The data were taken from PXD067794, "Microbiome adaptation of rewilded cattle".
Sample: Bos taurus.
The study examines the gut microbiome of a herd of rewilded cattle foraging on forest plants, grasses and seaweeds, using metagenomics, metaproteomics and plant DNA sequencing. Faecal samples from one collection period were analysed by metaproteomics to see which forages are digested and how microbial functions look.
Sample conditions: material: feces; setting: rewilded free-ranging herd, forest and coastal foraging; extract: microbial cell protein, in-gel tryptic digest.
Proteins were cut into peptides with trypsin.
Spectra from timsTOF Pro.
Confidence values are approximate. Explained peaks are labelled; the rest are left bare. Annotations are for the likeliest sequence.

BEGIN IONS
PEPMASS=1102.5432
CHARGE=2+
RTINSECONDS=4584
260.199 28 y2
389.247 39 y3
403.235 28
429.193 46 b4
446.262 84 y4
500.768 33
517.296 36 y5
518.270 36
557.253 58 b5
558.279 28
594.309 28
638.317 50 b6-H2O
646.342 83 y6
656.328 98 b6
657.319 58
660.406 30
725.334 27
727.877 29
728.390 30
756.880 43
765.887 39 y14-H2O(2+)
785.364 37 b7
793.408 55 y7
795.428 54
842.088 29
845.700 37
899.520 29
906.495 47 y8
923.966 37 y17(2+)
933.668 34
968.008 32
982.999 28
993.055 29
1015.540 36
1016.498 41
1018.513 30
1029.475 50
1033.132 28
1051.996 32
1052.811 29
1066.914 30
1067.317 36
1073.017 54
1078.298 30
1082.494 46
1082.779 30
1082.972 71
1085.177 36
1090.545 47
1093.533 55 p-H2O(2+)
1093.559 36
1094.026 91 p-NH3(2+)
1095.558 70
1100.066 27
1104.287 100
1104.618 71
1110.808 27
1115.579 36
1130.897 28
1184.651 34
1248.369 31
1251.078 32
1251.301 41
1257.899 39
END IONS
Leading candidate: IDEAQVEQDAQALFQ[+0.9840]AGELK (very strong)
Modifications: deamidation on Q15
Share of listed intensity explained: 32%
Backbone bonds with an ion: 12 of 19
Protein's organism: Bos taurus
Precursor neutral mass: 2203.072 Da
Residues whose order the peaks leave open: I1-E3, Q8-A12, L19-K20